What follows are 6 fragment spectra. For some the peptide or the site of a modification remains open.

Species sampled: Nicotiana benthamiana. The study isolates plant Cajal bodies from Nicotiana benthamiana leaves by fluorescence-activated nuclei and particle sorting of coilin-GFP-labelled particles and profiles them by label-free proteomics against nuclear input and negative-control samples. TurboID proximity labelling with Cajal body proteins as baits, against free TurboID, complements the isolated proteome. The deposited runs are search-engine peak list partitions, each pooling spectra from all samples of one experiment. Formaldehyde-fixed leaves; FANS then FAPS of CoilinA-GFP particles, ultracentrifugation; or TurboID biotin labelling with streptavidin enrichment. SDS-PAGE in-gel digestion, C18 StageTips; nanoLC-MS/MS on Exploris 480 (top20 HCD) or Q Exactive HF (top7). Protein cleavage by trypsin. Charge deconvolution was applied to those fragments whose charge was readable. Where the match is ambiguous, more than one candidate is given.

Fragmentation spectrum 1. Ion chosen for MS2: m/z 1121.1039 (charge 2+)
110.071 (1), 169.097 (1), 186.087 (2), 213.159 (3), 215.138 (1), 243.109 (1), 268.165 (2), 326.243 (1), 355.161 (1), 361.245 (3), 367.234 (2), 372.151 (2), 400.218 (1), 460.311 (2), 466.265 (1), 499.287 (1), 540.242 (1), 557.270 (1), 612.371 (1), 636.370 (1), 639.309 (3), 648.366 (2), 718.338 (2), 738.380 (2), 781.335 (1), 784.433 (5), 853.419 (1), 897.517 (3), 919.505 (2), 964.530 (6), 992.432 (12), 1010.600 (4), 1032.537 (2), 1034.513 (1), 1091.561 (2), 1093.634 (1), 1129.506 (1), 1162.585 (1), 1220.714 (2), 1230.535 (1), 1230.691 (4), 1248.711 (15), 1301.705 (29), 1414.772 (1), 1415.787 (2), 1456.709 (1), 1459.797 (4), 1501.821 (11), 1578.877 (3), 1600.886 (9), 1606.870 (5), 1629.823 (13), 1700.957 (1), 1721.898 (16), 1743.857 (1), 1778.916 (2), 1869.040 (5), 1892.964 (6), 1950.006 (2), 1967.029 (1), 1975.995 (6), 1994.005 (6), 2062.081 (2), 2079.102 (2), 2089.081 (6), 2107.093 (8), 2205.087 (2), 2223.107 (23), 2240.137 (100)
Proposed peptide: NAGEPAVVSLPLSQIDSLSSVR with an M+2 precursor (very likely)
Modified residues: none | Observed mass: 2240.193 Da (M+2 peak)
Assignments: 648.366 [y6] | 1091.561 [y10] | 1301.705 [y12] | 1501.821 [y14] | 1600.886 [y15] | 186.087 [b2] | 243.109 [b3] | 372.151 [b4] | 540.242 [b6] | 639.309 [b7] | 738.380 [b8]

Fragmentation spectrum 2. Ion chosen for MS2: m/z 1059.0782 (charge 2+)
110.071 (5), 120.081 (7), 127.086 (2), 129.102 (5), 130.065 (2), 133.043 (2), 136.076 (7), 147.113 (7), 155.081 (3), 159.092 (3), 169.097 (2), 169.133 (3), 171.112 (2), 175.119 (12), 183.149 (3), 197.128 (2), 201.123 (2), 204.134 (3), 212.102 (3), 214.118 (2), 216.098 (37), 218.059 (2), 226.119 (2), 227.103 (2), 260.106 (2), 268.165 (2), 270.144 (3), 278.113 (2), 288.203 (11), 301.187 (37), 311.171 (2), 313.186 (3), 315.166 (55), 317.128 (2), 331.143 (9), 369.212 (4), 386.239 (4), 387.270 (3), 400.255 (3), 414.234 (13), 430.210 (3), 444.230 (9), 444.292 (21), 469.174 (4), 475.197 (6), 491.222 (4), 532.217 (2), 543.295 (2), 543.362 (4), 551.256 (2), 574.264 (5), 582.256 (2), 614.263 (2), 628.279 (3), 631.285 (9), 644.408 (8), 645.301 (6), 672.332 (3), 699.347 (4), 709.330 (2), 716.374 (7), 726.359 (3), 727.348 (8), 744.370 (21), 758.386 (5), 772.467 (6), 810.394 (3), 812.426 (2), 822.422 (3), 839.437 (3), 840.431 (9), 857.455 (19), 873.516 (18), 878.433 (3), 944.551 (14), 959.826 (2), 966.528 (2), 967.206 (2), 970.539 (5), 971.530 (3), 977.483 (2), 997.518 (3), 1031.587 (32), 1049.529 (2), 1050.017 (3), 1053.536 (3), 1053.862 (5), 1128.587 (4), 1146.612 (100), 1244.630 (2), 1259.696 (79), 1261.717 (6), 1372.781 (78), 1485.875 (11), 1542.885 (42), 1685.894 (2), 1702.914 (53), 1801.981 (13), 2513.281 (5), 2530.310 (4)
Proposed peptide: TNVVC(cam)GLLIDSATQTVGVIR with an M+1 precursor (near certain)
Modified residues: carbamidomethylation on C5 | Protein match: Nuclear pore complex protein Nup160a (NbNup160a, W6JPR1) | Observed mass: 2116.142 Da (M+1 peak)
Assignments: 175.119 [y1] | 288.203 [y2] | 387.270 [y3] | 444.292 [y4] | 543.362 [y5] | 644.408 [y6] | 772.467 [y7] | 873.516 [y8] | 944.551 [y9] | 1031.587 [y10] | 1146.612 [y11] | 1259.696 [y12] | 1372.781 [y13] | 1485.875 [y14] | 1542.885 [y15] | 1702.914 [y16] | 1801.981 [y17] | 216.098 [b2] | 315.166 [b3] | 414.234 [b4] | 574.264 [b5] | 631.285 [b6] | 744.370 [b7] | 857.455 [b8] | 970.539 [b9] | 1685.894 [y16-17] | 614.263 [b6-17] | 726.359 [b7-18] | 727.348 [b7-17] | 839.437 [b8-18] | 840.431 [b8-17] | 386.239 [a4] | 716.374 [a7] | 171.112 [internal GL] | 201.123 [internal TV] | 214.118 [internal NV] | 218.059 [internal C(cam)G] | 260.106 [internal VC(cam)] | 313.186 [internal NVV] | 317.128 [internal VC(cam)G] | 331.143 [internal C(cam)GL] | 430.210 [internal VC(cam)GL] | 444.230 [internal C(cam)GLL] | 133.043 [immonium C(cam)]

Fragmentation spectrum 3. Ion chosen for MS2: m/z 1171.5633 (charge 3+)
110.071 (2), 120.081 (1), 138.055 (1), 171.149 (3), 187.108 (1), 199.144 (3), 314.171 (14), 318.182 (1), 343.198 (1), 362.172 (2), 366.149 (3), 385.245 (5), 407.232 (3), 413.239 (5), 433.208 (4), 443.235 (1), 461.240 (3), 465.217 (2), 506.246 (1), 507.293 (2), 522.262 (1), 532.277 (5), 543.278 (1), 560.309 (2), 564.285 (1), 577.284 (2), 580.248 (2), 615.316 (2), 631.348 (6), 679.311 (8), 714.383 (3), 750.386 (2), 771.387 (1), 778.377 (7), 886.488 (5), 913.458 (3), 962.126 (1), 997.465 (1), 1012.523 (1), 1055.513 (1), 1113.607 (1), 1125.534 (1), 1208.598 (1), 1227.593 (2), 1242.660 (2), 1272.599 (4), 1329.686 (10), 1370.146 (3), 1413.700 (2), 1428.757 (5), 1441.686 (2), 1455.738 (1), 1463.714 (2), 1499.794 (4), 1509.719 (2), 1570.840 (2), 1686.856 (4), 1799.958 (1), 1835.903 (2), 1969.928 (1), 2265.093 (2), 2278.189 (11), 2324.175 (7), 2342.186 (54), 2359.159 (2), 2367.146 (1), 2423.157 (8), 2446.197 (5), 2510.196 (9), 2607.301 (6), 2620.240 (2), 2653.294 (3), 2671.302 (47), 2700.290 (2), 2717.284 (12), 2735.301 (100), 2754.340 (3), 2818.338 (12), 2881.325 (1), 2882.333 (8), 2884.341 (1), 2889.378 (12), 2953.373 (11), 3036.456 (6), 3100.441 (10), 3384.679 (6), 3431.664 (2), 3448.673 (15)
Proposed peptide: VVDVFAM(ox)PQSGTGVSVEAVDHVFQTNM(diox)LDMLK (long shot) / VVDVFAM(ox)PQSGTGVSVEAVDHVFQTNMLDM(diox)LK (long shot)
Localization is not certain.
Observed mass: 3511.668 Da
Assignments for the first candidate: 997.465 [y8] | 1125.534 [y9] | 1272.599 [y10] | 2265.093 [y20] | 2423.157 [y22] | 2510.196 [y23] | 2735.301 [y25] | 2882.333 [y26] | 1441.686 [y26^2] | 2953.373 [y27] | 3100.441 [y28] | 199.144 [b2] | 314.171 [b3] | 413.239 [b4] | 560.309 [b5] | 631.348 [b6] | 778.377 [b7] | 2620.240 [y24-18] | 2717.284 [y25-18] | 2818.338 [y26-64] | 2889.378 [y27-64] | 3036.456 [y28-64] | 714.383 [b7-64] | 171.149 [a2] | 385.245 [a4] | 750.386 [a7] | 187.108 [internal VS] | 318.182 [internal VFA] | 343.198 [internal GVSV] | 362.172 [internal DVF] | 366.149 [internal FAM(ox)] | 433.208 [internal DVFA] | 461.240 [internal VDVF] | 465.217 [internal VFAM(ox)] | 110.071 [immonium H] | 120.081 [immonium F]

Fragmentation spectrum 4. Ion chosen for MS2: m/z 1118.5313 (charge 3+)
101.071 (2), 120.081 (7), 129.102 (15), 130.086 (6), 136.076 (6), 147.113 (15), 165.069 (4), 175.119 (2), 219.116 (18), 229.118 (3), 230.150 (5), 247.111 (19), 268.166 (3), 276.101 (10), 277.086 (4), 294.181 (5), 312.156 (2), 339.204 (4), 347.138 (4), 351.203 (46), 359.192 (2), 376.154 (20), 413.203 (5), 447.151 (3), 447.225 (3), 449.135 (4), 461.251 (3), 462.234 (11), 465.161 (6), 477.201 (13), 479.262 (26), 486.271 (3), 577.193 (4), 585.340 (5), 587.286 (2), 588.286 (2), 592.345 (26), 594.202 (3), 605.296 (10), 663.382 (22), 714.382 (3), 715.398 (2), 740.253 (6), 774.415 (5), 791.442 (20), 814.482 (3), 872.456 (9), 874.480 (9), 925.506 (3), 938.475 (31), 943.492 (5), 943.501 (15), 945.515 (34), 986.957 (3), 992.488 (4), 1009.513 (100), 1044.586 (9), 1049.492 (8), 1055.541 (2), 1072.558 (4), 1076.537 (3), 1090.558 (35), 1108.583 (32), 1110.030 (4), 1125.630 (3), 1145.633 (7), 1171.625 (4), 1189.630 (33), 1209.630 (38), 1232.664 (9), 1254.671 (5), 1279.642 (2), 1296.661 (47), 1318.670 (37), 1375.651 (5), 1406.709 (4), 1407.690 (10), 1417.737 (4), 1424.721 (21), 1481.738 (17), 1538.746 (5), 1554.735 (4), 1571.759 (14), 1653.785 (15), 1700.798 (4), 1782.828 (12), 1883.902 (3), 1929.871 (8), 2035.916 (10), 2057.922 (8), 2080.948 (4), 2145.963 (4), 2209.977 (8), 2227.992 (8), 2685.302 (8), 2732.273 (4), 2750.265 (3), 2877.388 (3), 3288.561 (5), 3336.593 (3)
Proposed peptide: M(ox)VETKPGIAFVEYGDEMQSTVAM(diox)QALQGFK (toss-up) / M(ox)VETKPGIAFVEYGDEM(diox)QSTVAMQALQGFK (long shot)
Localization is not certain.
Protein match: U1 small nuclear ribonucleoprotein A (LOC104221308, A0A1U7VW84) | Observed mass: 3352.572 Da
Assignments for the first candidate: 147.113 [y1] | 294.181 [y2] | 351.203 [y3] | 479.262 [y4] | 592.345 [y5] | 663.382 [y6] | 791.442 [y7] | 1571.759 [y14] | 1700.798 [y15] | 2035.916 [y18] | 2877.388 [y26] | 247.111 [b2] | 376.154 [b3] | 477.201 [b4] | 605.296 [b5] | 872.456 [b8] | 943.492 [b9] | 1090.558 [b10] | 1189.630 [b11] | 1318.670 [b12] | 1481.738 [b13] | 1538.746 [b14] | 1653.785 [b15] | 1782.828 [b16] | 129.102 [y1-18] | 130.086 [y1-17] | 461.251 [y4-18] | 462.234 [y4-17] | 774.415 [y7-17] | 1554.735 [y14-17] | 2732.273 [y25-17] | 312.156 [b3-64] | 413.203 [b4-64] | 587.286 [b5-18] | 1072.558 [b10-18] | 1125.630 [b11-64] | 1171.625 [b11-18] | 1254.671 [b12-64] | 1417.737 [b13-64] | 219.116 [a2] | 229.118 [internal VE] | 230.150 [internal TK] | 268.166 [internal PGI] | 339.204 [internal PGIA] | 347.138 [internal MQS] | 359.192 [internal ETK] | 447.225 [internal AFVE] | 465.161 [internal EYGD] | 486.271 [internal PGIAF] | 585.340 [internal PGIAFV] | 101.071 [immonium Q] | 120.081 [immonium F] | 136.076 [immonium Y]

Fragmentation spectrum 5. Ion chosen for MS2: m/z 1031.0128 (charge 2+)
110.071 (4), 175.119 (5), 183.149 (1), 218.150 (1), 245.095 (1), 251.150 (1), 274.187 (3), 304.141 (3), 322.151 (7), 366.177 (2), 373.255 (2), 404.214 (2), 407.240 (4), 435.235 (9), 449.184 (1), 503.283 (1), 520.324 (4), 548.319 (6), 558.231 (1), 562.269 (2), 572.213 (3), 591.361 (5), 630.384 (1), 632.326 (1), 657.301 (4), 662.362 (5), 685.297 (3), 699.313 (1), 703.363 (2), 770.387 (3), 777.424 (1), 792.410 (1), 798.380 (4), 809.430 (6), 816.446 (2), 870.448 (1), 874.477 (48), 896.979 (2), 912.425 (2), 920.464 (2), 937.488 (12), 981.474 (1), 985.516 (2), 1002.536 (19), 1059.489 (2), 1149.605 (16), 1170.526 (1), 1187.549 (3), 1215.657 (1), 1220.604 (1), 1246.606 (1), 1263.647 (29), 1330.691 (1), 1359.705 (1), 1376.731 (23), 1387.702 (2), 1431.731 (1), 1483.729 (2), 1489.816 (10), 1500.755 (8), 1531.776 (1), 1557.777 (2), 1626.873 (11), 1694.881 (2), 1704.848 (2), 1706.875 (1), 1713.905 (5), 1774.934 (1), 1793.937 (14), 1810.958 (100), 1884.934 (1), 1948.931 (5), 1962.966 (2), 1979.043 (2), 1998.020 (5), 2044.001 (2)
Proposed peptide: VC(triox)PSHILNFQPGEAFVVR (very likely)
Modified residues: trioxidation on C2 | Precursor error: -1.9 ppm | Observed mass: 2060.011 Da
Assignments: 175.119 [y1] | 274.187 [y2] | 373.255 [y3] | 520.324 [y4] | 591.361 [y5] | 777.424 [y7] | 874.477 [y8] | 1002.536 [y9] | 1149.605 [y10] | 1263.647 [y11] | 632.326 [y11^2] | 1376.731 [y12] | 1489.816 [y13] | 1626.873 [y14] | 1713.905 [y15] | 1810.958 [y16] | 981.474 [y17^2] | 572.213 [b5] | 685.297 [b6] | 798.380 [b7] | 912.425 [b8] | 1059.489 [b9] | 1187.549 [b10] | 985.516 [y9-17] | 1359.705 [y12-17] | 1793.937 [y16-17] | 896.979 [y16-18^2] | 1170.526 [b10-17] | 657.301 [a6] | 770.387 [a7] | 251.150 [internal HI] | 304.141 [internal PSH-18] | 322.151 [internal PSH] | 435.235 [internal PSHI] | 548.319 [internal PSHIL] | 662.362 [internal PSHILN] | 110.071 [immonium H]

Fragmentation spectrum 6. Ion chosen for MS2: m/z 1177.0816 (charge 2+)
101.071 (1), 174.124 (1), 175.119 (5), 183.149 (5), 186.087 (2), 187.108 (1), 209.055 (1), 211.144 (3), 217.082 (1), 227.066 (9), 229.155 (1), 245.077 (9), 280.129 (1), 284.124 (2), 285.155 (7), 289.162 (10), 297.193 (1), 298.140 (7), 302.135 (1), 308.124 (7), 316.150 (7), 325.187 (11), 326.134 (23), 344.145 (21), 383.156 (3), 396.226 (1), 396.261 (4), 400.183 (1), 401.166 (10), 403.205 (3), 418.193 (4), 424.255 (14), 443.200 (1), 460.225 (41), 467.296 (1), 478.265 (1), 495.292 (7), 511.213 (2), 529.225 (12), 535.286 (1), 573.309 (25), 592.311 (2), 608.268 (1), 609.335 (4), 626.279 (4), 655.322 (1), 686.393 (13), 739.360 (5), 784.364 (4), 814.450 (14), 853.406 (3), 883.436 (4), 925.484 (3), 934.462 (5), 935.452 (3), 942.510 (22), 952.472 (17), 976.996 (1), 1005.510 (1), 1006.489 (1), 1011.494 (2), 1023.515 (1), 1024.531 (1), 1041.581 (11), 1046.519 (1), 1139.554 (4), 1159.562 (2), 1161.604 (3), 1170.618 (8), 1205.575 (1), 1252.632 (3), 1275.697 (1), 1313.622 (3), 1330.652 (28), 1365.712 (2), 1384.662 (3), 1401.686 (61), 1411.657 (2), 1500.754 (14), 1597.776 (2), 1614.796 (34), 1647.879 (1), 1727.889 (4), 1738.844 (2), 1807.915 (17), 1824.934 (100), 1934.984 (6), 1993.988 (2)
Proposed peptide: (ac)-DSVGQPINVAC(cam)EVQQLLGNNR (likely)
Observed mass: 2352.149 Da
Assignments: 175.119 [y1] | 289.162 [y2] | 403.205 [y3] | 460.225 [y4] | 573.309 [y5] | 686.393 [y6] | 814.450 [y7] | 942.510 [y8] | 1041.581 [y9] | 1170.618 [y10] | 1330.652 [y11] | 1401.686 [y12] | 1500.754 [y13] | 1614.796 [y14] | 1727.889 [y15] | 1824.934 [y16] | 976.996 [y17^2] | 1005.510 [y18^2] | 245.077 [b2] | 344.145 [b3] | 401.166 [b4] | 529.225 [b5] | 626.279 [b6] | 739.360 [b7] | 853.406 [b8] | 952.472 [b9] | 1023.515 [b10] | 1411.657 [b13] | 443.200 [y4-17] | 925.484 [y8-17] | 1313.622 [y11-17] | 1384.662 [y12-17] | 1597.776 [y14-17] | 1807.915 [y16-17] | 1934.984 [y17-18] | 227.066 [b2-18] | 326.134 [b3-18] | 383.156 [b4-18] | 511.213 [b5-18] | 608.268 [b6-18] | 934.462 [b9-18] | 935.452 [b9-17] | 1006.489 [b10-17] | 217.082 [a2] | 316.150 [a3] | 183.149 [internal PI-28] | 186.087 [internal GQ] | 187.108 [internal SV] | 211.144 [internal PI] | 285.155 [internal VGQ] | 325.187 [internal PIN] | 396.226 [internal GQPI] | 424.255 [internal PINV] | 495.292 [internal PINVA] | 655.322 [internal PINVAC(cam)] | 101.071 [immonium Q]